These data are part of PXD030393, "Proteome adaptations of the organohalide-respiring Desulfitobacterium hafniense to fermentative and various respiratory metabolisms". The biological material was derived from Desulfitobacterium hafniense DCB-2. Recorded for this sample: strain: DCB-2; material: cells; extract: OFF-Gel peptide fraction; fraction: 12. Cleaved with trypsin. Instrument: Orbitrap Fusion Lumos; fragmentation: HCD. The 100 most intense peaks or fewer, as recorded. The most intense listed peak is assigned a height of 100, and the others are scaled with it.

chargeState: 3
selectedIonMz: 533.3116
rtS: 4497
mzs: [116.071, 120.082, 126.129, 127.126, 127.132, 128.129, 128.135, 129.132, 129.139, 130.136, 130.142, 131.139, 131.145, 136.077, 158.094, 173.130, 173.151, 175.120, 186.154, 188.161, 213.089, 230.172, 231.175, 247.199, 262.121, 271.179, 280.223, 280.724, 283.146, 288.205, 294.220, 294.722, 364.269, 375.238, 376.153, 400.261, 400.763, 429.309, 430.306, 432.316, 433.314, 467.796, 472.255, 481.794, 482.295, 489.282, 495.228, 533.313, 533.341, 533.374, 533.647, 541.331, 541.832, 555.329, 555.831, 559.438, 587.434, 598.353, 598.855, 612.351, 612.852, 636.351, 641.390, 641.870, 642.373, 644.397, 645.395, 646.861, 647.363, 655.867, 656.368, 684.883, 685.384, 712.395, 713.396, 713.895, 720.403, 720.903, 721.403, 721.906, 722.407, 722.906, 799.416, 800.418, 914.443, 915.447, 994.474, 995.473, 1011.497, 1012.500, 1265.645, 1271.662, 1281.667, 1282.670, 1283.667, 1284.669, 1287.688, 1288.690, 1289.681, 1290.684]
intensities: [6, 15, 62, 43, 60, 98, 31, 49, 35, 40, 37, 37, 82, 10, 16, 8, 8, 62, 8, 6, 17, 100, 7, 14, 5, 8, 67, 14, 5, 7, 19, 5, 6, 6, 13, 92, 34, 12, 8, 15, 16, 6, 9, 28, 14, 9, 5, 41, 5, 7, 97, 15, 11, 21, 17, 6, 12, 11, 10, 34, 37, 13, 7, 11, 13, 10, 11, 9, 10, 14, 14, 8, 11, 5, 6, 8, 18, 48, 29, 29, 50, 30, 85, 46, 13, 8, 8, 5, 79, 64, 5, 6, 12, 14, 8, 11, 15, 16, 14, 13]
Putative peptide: (+229.16)-K(+229.16)PDYFNSLR, 99%
Modifications: a TMT 6/10/11-plex tag on the N-terminus and a TMT 6/10/11-plex tag on K1
Calculated mass: 1596.9030 Da
Error: +6.2 ppm
Organism: Desulfitobacterium hafniense
Order not fixed by the main ion series: none
Peak identities:
mz,ion
175.120,y1
288.205,y2
375.238,y3
489.282,y4
636.351,y5
799.416,y6
914.443,y7
1011.497,y8
587.434,b1
294.220,b1 2+
400.261,b3 2+
481.794,b4 2+
555.329,b5 2+
612.351,b6 2+
655.867,b7 2+
158.094,y1-NH3
271.179,y2-NH3
472.255,y4-NH3
994.474,y8-NH3
646.861,b7-H2O 2+
559.438,a1
533.313,parent 3+
213.089,internal PD
262.121,internal FN
376.153,internal PDY
120.082,imm F
136.077,imm Y
230.172,tag ion
126.129,reporter
127.126,reporter
127.132,reporter
128.129,reporter
128.135,reporter
129.132,reporter
129.139,reporter
130.136,reporter
130.142,reporter
131.139,reporter
131.145,reporter
231.175,tag ion 13C
294.722,b1 2+ 13C
400.763,b3 2+ 13C
482.295,b4 2+ 13C
555.831,b5 2+ 13C
612.852,b6 2+ 13C
647.363,b7-H2O 2+ 13C
656.368,b7 2+ 13C
800.418,y6 13C
915.447,y7 13C
995.473,y8-NH3 13C
1012.500,y8 13C